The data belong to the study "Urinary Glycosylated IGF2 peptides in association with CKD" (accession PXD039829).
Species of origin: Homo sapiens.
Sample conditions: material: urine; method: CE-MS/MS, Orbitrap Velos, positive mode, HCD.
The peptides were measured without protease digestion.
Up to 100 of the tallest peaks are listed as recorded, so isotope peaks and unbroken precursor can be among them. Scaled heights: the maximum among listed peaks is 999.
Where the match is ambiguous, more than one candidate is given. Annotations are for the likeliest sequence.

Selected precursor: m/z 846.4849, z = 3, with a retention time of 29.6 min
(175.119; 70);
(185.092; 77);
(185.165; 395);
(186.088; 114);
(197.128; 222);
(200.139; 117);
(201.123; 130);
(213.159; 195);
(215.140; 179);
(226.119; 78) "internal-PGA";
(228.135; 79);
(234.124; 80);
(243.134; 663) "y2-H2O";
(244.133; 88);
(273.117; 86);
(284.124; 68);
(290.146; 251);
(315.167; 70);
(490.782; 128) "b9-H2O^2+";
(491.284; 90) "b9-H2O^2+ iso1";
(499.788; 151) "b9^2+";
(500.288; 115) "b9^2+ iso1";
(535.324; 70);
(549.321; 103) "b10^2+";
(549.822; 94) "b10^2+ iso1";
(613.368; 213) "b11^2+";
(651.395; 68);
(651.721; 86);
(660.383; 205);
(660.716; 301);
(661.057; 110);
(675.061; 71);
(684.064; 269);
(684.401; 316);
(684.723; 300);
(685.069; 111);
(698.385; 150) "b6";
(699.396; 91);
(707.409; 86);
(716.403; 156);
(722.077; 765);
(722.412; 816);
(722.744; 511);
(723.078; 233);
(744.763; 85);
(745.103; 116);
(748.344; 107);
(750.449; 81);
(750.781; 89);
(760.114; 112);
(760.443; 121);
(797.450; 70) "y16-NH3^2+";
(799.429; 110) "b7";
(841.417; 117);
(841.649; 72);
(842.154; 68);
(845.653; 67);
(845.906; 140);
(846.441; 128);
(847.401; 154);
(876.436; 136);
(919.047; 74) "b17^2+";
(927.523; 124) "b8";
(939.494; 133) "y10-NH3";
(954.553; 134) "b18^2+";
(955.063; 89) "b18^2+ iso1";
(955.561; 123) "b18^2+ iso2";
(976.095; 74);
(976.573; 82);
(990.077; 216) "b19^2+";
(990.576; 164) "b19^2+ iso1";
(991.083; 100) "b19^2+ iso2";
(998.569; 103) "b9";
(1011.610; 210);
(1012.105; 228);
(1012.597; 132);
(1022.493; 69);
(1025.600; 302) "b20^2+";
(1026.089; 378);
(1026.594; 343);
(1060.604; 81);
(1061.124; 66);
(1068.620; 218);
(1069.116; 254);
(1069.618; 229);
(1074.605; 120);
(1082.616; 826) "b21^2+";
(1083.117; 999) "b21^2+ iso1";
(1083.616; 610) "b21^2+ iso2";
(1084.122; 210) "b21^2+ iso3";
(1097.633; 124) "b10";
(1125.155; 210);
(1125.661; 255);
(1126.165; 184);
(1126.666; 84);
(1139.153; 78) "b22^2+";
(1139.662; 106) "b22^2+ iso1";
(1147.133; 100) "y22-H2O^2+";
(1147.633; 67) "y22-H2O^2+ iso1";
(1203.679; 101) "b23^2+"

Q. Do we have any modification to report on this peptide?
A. No reportable modification.

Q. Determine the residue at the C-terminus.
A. The residue is leucine or isoleucine (L/I).

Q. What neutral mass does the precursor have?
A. 2536.433 Da, obtained as 3 × (m/z − 1.00728).

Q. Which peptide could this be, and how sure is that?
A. LLREGETKAVKTVRTPGAAANLEL
Assignment confidence: firm
Not ruled out: none close

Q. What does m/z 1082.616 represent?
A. It is b21^2+ at m/z 1082.616: the first 21 residues (LLREGETKAVKTVRTPGAAAN), charge 2+.